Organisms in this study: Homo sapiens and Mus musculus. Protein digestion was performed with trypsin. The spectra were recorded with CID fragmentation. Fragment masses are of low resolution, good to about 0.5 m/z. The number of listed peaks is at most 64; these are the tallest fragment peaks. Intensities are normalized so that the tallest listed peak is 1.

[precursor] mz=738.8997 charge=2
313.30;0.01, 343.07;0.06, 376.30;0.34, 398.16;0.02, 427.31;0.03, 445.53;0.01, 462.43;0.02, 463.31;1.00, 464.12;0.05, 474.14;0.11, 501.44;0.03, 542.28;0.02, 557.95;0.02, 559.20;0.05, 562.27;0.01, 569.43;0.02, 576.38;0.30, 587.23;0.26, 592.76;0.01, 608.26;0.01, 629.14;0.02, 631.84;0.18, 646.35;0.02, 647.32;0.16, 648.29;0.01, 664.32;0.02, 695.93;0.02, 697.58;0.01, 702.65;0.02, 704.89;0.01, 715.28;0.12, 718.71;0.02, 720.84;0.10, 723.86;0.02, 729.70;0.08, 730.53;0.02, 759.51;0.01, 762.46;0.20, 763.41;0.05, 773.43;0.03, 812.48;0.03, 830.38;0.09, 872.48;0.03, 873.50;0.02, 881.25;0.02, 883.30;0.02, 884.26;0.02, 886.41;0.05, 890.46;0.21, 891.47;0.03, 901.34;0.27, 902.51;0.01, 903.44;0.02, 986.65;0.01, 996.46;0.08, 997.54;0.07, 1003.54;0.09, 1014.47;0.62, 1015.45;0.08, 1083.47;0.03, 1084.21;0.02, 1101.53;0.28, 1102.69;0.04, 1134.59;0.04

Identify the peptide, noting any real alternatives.
DVQMLQDAISK(tmt) (confidence 0.99)

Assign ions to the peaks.
376.30 [y1]; 463.31 [y2]; 576.38 [y3]; 647.32 [y4]; 762.46 [y5]; 890.46 [y6]; 1003.54 [y7]; 1134.59 [y8]; 631.84 [y9^2+]; 343.07 [b3]; 474.14 [b4]; 587.23 [b5]; 715.28 [b6]; 830.38 [b7]; 901.34 [b8]; 1014.47 [b9]; 1101.53 [b10]; 872.48 [y6-H2O]; 884.26 [b8-NH3]; 996.46 [b9-H2O]; 1083.47 [b10-H2O]; 464.12 [y2 13C]; 648.29 [y4 13C]; 763.41 [y5 13C]; 891.47 [y6 13C]; 902.51 [b8 13C]; 1015.45 [b9 13C]; 1102.69 [b10 13C]

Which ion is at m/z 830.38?
m/z 830.38 is b7: the first 7 residues (DVQMLQD), charge 1+.

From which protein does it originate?
Hsp90 co-chaperone Cdc37 (CDC37, Q16543, Homo sapiens), residues 313 to 323 (other genes whose proteins hold it: 1).

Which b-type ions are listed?
b3, b4, b5, b6, b7, b8, b9 and b10.